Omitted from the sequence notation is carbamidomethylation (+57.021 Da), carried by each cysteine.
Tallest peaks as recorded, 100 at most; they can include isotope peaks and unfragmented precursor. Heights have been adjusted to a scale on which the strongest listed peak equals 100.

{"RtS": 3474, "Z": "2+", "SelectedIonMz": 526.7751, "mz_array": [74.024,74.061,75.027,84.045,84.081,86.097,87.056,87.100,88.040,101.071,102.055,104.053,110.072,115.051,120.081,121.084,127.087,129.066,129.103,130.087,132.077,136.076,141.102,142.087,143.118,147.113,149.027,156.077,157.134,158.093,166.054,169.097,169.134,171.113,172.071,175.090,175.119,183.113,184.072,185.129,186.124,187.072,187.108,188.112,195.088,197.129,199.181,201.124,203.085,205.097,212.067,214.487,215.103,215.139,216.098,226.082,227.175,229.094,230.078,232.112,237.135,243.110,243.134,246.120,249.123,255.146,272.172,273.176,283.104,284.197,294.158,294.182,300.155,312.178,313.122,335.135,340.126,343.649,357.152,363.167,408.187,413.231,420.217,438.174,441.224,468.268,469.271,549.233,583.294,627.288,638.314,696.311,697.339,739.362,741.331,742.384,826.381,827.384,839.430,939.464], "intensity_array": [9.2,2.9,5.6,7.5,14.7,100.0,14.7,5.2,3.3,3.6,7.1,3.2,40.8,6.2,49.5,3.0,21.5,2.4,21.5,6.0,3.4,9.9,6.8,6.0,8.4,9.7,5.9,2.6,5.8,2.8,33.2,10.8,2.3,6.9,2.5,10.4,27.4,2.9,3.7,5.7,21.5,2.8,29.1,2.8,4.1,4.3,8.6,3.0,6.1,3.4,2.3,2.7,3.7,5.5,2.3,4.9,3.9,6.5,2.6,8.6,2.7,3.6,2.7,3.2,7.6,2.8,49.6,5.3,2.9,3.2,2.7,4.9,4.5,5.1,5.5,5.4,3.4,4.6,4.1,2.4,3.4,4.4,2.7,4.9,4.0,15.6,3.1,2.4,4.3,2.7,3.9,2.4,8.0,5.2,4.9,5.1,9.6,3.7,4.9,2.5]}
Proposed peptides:
  NVPPTYSFK | 98%
Monoisotopic mass: 1051.5338 Da
Mass error: +1.7 ppm
Bonds covered: 4 of 8
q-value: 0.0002
Protein match: Acid sugar phosphatase (nagD, Q99VE8)
Neutral mass: 1051.536 Da
Peak annotations:
* 120.08 = Imm-F
* 186.12 = a2
* 129.10 = y1-H2O
* 87.06 = a1
* 84.08 = Imm-K-NH3
* 136.08 = Imm-Y
* 147.11 = y1
* 130.09 = y1-NH3
* 742.38 = y6
* 294.18 = y2
* 839.43 = y7
* 121.08 = Imm-F iso1
* 74.06 = Imm-T
* 420.22 = y7++

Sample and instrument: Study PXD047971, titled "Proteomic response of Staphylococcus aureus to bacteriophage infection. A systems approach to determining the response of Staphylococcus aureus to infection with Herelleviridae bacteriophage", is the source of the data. The specimen is from Staphylococcus aureus. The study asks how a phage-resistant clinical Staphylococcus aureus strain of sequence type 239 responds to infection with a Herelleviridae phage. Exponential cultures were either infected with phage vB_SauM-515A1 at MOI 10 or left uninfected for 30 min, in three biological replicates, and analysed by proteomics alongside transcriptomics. Sample conditions: strain: SA191REV (sequence type 239); material: cells; medium: LB. Cleaved with trypsin. Analysis was carried out on Q Exactive HF.